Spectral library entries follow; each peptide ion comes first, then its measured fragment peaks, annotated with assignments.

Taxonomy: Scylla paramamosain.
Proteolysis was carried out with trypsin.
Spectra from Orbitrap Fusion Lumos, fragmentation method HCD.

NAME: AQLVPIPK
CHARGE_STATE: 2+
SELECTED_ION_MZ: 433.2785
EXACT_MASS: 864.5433
mz                 RelativeIntensity  annotation
101.017            2
110.071            7
112.087            2
116.071            3
120.081            9
127.039            6
127.086            5
129.102            13                 y1-H2O
130.086            3                  y1-NH3
136.075            7
147.113            11                 y1
150.988            3
155.081            3
158.092            5
166.050            12
169.133            3
172.054            9
172.108            2                  a2
173.128            5
174.049            4
175.119            13
178.303            9
182.081            2
183.076            21                 b2-NH3
183.149            23
185.165            6
187.144            2
197.128            7
200.049            17
200.103            33                 b2
201.123            3
202.044            11
211.144            10
213.159            7
221.092            2
226.155            16                 y2-H2O
231.149            5
240.170            3
244.165            100                y2
268.165            3
271.086            8
273.081            5
279.134            22
310.212            8                  int(LVP)
313.187            6                  b3
323.207            3
344.976            9
346.973            4
357.249            2                  y3
361.025            3
362.024            3
363.021            7
385.128            3
386.132            3
387.122            3
415.036            4
416.290            2
454.149            5
454.302            14                 y4
455.153            6
456.149            6
474.158            2
533.344            2
553.369            4                  y5
END
Probability: 99%